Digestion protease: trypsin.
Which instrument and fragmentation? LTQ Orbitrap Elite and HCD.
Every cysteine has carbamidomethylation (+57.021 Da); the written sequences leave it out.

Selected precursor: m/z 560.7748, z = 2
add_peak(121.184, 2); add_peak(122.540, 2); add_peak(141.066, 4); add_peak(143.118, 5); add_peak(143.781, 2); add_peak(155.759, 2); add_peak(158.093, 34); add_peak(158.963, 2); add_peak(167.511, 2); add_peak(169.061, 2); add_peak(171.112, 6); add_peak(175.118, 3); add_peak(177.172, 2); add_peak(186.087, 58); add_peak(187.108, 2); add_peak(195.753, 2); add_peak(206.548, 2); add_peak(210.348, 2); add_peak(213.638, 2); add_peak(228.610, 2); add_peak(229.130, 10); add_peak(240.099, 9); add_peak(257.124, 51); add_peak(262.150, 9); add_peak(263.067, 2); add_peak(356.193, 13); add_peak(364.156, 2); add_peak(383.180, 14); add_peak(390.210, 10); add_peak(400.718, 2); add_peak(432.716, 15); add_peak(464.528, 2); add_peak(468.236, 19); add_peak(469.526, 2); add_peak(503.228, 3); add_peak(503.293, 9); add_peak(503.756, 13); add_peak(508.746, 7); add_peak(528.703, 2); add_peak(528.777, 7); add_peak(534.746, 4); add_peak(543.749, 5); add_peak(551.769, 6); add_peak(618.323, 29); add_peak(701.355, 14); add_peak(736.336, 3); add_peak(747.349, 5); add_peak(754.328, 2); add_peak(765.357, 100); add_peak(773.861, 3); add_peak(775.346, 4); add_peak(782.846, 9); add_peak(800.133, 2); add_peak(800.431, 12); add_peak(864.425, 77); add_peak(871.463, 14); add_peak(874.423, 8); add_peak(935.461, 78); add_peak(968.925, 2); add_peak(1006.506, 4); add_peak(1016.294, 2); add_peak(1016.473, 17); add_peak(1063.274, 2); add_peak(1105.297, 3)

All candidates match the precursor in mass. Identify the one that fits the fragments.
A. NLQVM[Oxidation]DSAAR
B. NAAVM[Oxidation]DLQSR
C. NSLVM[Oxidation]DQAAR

Pick B, NAAVM[Oxidation]DLQSR. The number of matched b and y ions is 6 for A, 17 for B and 3 for C.

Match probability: 0.99
Assigned peaks: 143.118 is int AV-CO, 158.093 is a(2)+, 169.061 is b(2)-NH3+, 171.112 is int AV, 175.118 is y(1)+, 186.087 is b(2)+, 229.130 is a(3)+, 240.099 is b(3)-NH3+, 257.124 is b(3)+, 262.150 is y(2)+, 356.193 is b(4)+, 383.180 is y(6)++, 390.210 is y(3)+, 400.718 is y(7)-CH4SO++, 432.716 is y(7)++, 468.236 is y(8)++, 503.228 is b(5)+, 503.293 is y(4)+, 503.756 is y(9)++, 528.777 is precursor-CH4SO++, 551.769 is precursor-H2O++, 618.323 is y(5)+, 701.355 is y(6)-CH4SO+, 747.349 is y(6)-H2O+, 765.357 is y(6)+, 800.431 is y(7)-CH4SO+, 864.425 is y(7)+, 871.463 is y(8)-CH4SO+, 935.461 is y(8)+, 1006.506 is y(9)+